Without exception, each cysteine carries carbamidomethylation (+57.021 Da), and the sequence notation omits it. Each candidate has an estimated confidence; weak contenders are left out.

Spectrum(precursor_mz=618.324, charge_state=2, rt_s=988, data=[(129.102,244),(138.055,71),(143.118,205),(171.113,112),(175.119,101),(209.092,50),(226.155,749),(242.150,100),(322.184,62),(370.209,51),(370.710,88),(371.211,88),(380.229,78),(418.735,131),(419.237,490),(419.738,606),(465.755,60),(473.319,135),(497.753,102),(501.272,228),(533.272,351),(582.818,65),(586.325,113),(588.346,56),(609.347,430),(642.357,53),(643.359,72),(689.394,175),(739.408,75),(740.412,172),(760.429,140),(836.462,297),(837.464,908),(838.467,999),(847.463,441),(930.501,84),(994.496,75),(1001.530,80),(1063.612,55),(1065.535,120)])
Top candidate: AVAM(ox)SATDGLKR, 99%
Mods: oxidation on M4
Molecular formula: C50H90N16O18S
Calculated mass: 1234.6340 Da
Bonds covered: 8 of 11
Protein's organism: Pisum sativum
Order not shown by the fragments: A1-V2, G9-K11
Fragment assignments: 143.118 a2 | 171.113 b2 | 175.119 y1 | 242.150 b3 | 465.755 y9-CH4SO^2 | 473.319 y4 | 497.753 y9^2 | 501.272 y10-CH4SO^2 | 533.272 y10^2 | 586.325 parent-CH4SO^2 | 588.346 y5 | 689.394 y6 | 760.429 y7 | 847.463 y8 | 930.501 y9-CH4SO | 994.496 y9 | 1001.530 y10-CH4SO | 1065.535 y10

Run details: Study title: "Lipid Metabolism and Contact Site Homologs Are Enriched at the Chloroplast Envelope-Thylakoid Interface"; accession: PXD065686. The sample was taken from Lathyrus oleraceus. The proteins had been digested by trypsin. The instrument used was Orbitrap Eclipse.